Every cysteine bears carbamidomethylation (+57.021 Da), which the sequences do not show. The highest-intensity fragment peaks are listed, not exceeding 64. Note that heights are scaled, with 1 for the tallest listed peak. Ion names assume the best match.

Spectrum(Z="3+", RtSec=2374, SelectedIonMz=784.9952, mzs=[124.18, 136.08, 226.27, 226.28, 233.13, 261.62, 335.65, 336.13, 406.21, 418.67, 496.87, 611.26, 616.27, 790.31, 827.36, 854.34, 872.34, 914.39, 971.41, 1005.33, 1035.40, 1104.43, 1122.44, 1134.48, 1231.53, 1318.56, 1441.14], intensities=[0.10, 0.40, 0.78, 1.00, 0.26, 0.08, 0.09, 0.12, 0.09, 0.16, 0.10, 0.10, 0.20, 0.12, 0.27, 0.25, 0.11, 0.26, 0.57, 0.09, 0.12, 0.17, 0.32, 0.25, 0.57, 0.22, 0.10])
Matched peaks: 827.36 is y(8), 914.39 is y(9) +S, 971.41 is y(10) +G, 1134.48 is y(11) +Y, 1231.53 is y(12) +P, 616.27 is y(12)^2, 1318.56 is y(13) +S, 611.26 is b(7), 872.34 is b(10) +SSS, 1035.40 is b(11) +Y, 1122.44 is b(12) +S, 854.34 is b(10)-18, 1104.43 is b(12)-18, 136.08 is immonium Y
Top hit: HGSGSGQSSSYSPYGSGSGW[+3.9949]SSSR - 35%

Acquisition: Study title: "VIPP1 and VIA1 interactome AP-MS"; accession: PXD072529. Species listed for the study: Synechocystis sp. PCC 6803 and Chlamydomonas reinhardtii. Sample details: extract: co-immunoprecipitation eluate, in-gel trypsin digest. Digestion of the proteins employed trypsin. The fragments were produced by HCD.